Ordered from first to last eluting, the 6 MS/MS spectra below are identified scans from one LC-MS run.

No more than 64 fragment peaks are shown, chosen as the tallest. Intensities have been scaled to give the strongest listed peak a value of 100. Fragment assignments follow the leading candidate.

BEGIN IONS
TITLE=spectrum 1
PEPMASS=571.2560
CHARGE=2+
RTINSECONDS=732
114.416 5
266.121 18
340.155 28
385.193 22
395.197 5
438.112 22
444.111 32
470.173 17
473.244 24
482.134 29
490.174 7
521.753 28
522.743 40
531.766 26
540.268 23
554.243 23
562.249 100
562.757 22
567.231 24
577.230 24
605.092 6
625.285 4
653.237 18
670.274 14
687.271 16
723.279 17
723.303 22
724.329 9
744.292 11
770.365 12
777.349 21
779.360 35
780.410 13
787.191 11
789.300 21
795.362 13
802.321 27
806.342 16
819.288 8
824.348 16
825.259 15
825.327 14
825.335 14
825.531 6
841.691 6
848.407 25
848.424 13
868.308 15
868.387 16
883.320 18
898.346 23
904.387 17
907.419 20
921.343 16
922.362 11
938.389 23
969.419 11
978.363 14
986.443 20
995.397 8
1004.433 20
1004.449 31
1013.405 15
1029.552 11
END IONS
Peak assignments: parent-H2O++ = 562.249 | y8 = 1004.449 | b3 = 482.134 | b7 = 938.389 | y8-H2O = 986.443 | b5 = 723.279 | b7-NH3 = 921.343 | b6 = 824.348 | b8-NH3 = 978.363 | b8 = 995.397
Ranked matches:
- HTY[Phospho]LQTNGK, very likely, 95%
Modified residues: phosphorylation on Y3; Organism: Homo sapiens

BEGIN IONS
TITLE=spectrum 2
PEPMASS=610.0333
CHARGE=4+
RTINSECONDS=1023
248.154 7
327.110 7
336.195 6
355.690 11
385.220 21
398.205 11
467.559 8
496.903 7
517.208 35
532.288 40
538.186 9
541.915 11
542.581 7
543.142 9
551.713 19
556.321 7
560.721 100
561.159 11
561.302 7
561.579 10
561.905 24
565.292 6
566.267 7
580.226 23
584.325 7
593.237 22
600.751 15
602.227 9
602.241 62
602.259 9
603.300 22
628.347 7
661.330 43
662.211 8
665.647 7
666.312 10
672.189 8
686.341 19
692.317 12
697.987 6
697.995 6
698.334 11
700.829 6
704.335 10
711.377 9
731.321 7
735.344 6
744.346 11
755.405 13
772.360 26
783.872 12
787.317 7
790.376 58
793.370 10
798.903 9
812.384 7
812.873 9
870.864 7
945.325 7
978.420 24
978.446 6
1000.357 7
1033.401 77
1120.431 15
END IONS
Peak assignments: y8 = 978.420 | y5 = 603.300 | y6-H3PO4 = 686.341 | b8 = 755.405 | y13-H3PO4++ = 744.346 | y14+++ = 561.579 | b13++ = 666.312 | y12-H3PO4++ = 700.829
Ranked matches:
- TKPTQAAGPSS[Phospho]PQKPPT[Phospho]PEETK, very likely, 85%
Modified residues: phosphorylation on S11 and phosphorylation on T17; Organism: Homo sapiens

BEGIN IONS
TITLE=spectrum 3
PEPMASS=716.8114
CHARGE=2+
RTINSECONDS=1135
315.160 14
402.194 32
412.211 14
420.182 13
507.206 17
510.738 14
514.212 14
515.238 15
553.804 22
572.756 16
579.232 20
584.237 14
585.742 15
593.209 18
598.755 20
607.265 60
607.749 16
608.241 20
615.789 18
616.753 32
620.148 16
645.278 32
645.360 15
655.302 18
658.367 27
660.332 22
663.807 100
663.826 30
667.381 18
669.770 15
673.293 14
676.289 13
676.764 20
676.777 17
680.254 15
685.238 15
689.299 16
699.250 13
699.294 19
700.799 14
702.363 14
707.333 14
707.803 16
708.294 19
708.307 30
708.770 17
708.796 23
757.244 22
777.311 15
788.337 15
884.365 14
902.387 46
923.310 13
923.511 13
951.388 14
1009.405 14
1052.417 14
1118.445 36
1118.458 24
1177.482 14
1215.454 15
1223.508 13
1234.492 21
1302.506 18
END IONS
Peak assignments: y7 = 902.387 | y9 = 1118.445 | y10++ = 616.753 | b6 = 645.278 | b4 = 402.194 | parent-NH3++ isotope = 708.796 | y10-NH3++ = 608.241 | parent-NH3++ = 708.294 | y8-H2O++ = 507.206 | parent-H2O++ = 707.803 | y10-H2O++ = 607.749 | y6 = 788.337 | y10-NH3 = 1215.454 | b3 = 315.160 | b5-NH3 = 514.212 | y7-H2O = 884.365 | y11++ = 673.293
Ranked matches:
- SLNSENSY[Phospho]VSPR, very likely, 90%
- SLNSENSYVS[Phospho]PR, long shot, 10%
Modified residues: phosphorylation on Y8; Organism: Homo sapiens

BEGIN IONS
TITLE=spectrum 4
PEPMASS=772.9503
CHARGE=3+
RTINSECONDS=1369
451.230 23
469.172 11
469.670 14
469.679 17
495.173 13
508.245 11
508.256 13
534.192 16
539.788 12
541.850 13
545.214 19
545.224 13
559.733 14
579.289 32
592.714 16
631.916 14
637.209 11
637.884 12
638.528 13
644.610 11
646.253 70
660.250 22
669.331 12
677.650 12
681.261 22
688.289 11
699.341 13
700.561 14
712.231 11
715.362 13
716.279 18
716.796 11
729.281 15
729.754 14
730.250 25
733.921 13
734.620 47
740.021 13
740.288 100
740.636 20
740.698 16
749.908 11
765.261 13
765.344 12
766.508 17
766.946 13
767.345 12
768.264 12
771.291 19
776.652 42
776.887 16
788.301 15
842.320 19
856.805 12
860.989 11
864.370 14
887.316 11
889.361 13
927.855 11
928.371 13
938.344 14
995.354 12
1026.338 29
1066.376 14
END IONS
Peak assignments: parent-H3PO4+++ = 740.288 | y10++ = 646.253 | y5 = 579.289 | b9 = 1026.338 | y11++ isotope = 730.250 | y3 = 451.230 | b6 = 660.250 | b8-NH3 = 842.320 | b7-NH3 = 771.291 | y12-H3PO4++ = 716.279 | b7 = 788.301 | y11++ = 729.754 | y8 = 1066.376 | b5 = 545.224 | y12++ = 765.261 | parent-H2O+++ = 766.946 | b9-H3PO4 = 928.371 | y4 = 508.256 | y7++ = 469.172
Ranked matches:
- AEENTDQAS[Phospho]PQEDY[Phospho]AGFER, near certain, 99%
Modified residues: phosphorylation on S9 and phosphorylation on Y14; Organism: Homo sapiens

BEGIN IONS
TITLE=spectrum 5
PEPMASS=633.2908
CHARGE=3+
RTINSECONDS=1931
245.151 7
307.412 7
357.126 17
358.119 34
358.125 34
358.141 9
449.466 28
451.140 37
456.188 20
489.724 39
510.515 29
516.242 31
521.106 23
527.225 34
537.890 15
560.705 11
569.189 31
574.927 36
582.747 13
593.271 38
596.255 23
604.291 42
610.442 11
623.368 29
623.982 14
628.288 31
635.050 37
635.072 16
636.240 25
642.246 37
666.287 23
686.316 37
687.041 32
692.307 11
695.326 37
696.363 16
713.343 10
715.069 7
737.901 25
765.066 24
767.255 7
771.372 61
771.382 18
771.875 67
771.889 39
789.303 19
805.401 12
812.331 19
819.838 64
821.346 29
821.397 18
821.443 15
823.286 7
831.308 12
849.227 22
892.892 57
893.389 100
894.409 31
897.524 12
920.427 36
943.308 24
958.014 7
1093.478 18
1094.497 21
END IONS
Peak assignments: y15++ isotope = 893.389 | y14++ isotope = 771.875 | b14++ = 819.838 | y14++ = 771.372 | y15++ = 892.892 | b8++ = 489.724 | y10++ = 593.271 | y12++ = 686.316 | b6-H2O = 695.326 | y8 = 920.427 | b4 = 527.225 | b5-H2O = 596.255 | b3 = 456.188 | b9 = 1093.478 | b2 = 357.126 | y7 = 805.401 | y6 = 692.307
Ranked matches:
- IY[Phospho]VASVHQDLSDDDIK, near certain, 99%
Modified residues: phosphorylation on Y2; Organism: Homo sapiens

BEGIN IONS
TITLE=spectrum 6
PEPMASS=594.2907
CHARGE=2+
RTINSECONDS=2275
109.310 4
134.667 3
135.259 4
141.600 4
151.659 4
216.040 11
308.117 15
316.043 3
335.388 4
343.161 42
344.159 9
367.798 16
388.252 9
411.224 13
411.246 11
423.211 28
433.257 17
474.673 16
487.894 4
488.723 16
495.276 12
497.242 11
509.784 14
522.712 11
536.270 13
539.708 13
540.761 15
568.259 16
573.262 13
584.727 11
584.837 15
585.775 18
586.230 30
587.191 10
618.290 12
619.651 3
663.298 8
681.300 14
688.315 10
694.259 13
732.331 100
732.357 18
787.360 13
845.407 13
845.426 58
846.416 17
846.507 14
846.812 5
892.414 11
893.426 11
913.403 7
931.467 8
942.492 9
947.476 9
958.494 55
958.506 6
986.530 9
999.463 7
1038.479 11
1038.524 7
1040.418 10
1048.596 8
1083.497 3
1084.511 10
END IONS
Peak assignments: y5 = 732.331 | b3 = 343.161 | TY[Phospho]LQ internal = 586.230 | y6++ = 423.211 | parent-NH3++ = 585.775 | imm(Y(ph)) = 216.040 | y3 = 388.252 | b7 = 913.403 | y7 = 958.506
Ranked matches:
- NDLITY[Phospho]LQK, very likely, 95%
Modified residues: phosphorylation on Y6; Organism: Homo sapiens

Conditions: Organism of origin: Homo sapiens. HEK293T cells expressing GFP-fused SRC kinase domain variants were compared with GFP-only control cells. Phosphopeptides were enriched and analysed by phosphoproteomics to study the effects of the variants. Experimental condition: strain: HEK293T; material: cell lysate; extract: TiO2 phosphopeptide enrichment. Protein cleavage by trypsin.